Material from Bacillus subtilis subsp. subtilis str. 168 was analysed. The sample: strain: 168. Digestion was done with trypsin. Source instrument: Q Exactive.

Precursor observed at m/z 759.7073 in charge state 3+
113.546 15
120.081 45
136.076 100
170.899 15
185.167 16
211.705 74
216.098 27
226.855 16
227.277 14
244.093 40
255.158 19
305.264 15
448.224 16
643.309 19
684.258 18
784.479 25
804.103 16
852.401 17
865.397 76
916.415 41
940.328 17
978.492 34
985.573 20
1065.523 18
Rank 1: NEFTLPLVAYNVSGEYSM[Oxidation]VK (60%)
Precursor neutral mass: 2276.100 Da
Assigned peaks:
120.081,F immonium
136.076,Y immonium
216.098,a2
244.093,b2
643.309,y5
916.415,y8
1065.523,y10-CH4SO